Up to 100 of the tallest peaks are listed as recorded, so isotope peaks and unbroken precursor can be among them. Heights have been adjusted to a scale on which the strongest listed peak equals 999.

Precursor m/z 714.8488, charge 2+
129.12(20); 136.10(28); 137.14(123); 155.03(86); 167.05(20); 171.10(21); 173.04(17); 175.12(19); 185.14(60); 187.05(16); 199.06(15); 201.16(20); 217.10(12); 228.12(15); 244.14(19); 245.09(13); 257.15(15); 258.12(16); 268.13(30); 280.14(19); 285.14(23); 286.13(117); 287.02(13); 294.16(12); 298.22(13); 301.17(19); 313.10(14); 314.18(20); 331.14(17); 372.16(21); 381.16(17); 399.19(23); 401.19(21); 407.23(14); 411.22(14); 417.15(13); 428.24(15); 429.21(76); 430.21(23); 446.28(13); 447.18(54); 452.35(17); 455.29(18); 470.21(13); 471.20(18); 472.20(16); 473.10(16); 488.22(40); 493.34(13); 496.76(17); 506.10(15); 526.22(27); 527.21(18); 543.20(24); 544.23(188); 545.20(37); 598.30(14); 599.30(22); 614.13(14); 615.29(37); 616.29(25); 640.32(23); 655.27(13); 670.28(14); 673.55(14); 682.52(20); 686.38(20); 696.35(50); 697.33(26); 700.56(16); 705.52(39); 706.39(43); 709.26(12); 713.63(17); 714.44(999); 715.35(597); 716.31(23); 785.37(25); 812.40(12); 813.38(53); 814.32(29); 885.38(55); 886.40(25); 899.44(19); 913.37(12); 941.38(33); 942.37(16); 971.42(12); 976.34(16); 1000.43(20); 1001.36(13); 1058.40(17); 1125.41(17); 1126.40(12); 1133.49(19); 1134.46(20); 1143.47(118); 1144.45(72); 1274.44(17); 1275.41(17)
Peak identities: 137.14 y1-18; 155.03 y1; 268.13 y2-18; 286.13 y2 or a2; 314.18 b2; 411.22 b3-18; 429.21 b3; 430.21 b3 isotope; 470.21 y4-18; 488.22 y4; 526.22 b4-18; 544.23 b4; 545.20 b4 isotope; 615.29 b5; 616.29 y5; 696.35 b6-18; 785.37 a7; 813.38 b7; 885.38 y8; 886.40 y8 isotope; 913.37 a8; 941.38 b8; 942.37 b8 isotope; 1000.43 y9; 1001.36 y9 isotope; 1125.41 b10-18; 1126.40 b10-18 isotope; 1143.47 b10; 1144.45 b10 isotope; 1274.44 b11; 1275.41 b11 isotope
Peptide matches:
1. R(+10)FDDAVVQSDMK(+8) (confidence 99%)
PTMs: a heavy SILAC label on R1 and a heavy SILAC label on K12
Elemental formula: C47[13C]12H95N11[15N]6O21S
Monoisotopic mass: 1427.6834 Da
Error: -0.2 ppm
Intensity explained: 33%
Bonds covered: 8 of 11
Protein: Heat shock cognate 71 kDa protein (HSPA8, P11142)
Taxon: Homo sapiens
Stretches of unproven order: R1-F2, S9-D10

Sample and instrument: The sample is from Homo sapiens. Mass spectrometer used: Orbitrap Fusion. Fragment tolerance: 0.5 m/z.